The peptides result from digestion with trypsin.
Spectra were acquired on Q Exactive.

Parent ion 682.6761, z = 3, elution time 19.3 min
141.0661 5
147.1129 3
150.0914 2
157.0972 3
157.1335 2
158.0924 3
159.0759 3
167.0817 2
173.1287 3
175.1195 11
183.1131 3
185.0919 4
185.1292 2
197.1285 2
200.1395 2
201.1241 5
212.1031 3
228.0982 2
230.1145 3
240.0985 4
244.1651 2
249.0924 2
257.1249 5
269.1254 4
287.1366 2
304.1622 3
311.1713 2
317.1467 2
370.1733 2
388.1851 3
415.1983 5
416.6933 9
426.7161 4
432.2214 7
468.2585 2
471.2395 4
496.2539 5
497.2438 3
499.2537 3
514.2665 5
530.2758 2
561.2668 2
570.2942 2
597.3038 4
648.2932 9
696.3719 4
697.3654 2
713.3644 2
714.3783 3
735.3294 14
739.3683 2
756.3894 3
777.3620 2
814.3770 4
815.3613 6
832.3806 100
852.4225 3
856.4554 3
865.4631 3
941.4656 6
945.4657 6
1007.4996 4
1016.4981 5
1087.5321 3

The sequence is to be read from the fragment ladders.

The precursor ion at m/z 682.6761 carries charge 3+, so its neutral mass is 2045.006 Da.

Beginning at water plus a proton (19.018), read the y ions from the C-terminus:
y1 175.1195: +156.1017 = R
y2 304.1622: +129.0427 = E
y3 432.2214: +128.0592 = Q
y4 561.2668: +129.0454 = E
y5 648.2932: +87.0264 = S
y6 735.3294: +87.0362 = S
y7 832.3806: +97.0512 = P
y8 945.4657: +113.0851 = L/I
y9 1016.4981: +71.0324 = A
y10 1087.5321: +71.0340 = A
The last y ion falls 958.48 short of MH+, which corresponds to a gap, not read here

b series (read from the N-terminus; start 1.007, a proton):
b2 159.0759: +158.0686 = maybe A + S, or G + T; order not shown
b3 287.1366: +128.0607 = Q
b4 415.1983: +128.0617 = Q
b5 514.2665: +99.0682 = V
b7 714.3783: +200.1118 = maybe L/I + S, or T + V; order not shown

Across the two ladders, b 714.3783 to the complement of y 1087.5321: 245.11 = a gap, not read here

The steps fix {158.0686}QQV{200.1118}{245.11}AALPSSEQER, where a mass stands for residues that they leave open. Leu and Ile weigh the same, so both are written L.

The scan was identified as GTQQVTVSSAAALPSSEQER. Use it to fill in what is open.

158.0686: GT, 158.069 by calculation
200.1118: TV, 200.116 by calculation
245.11: SSA, 245.101 by calculation
Whole peptide: calculated 2045.003 Da, measured 2045.006.

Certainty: 99%
Fragment annotation: 175.1195 (y1 +R), 304.1622 (y2 +E), 432.2214 (y3 +Q), 561.2668 (y4 +E), 648.2932 (y5 +S), 735.3294 (y6 +S), 832.3806 (y7 +P), 416.6933 (y7²⁺), 945.4657 (y8 +L), 1016.4981 (y9 +A), 1087.5321 (y10 +A), 159.0759 (b2 +GT), 287.1366 (b3 +Q), 415.1983 (b4 +Q), 514.2665 (b5 +V), 714.3783 (b7 +TV), 158.0924 (y1-NH3), 814.3770 (y7-H2O), 815.3613 (y7-NH3), 141.0661 (b2-H2O), 269.1254 (b3-H2O), 496.2539 (b5-H2O), 497.2438 (b5-NH3), 597.3038 (b6-H2O), 696.3719 (b7-H2O), 697.3654 (b7-NH3), 941.4656 (b10-H2O), 157.0972 (int PS-CO), 157.1335 (int AL-CO), 167.0817 (int PS-H2O), 173.1287 (int VT-CO), 183.1131 (int VT-H2O), 185.0919 (int PS), 185.1292 (int AL), 201.1241 (int VT), 212.1031 (int TQ-H2O), 230.1145 (int TQ), 257.1249 (int QQ), 317.1467 (int SSAA)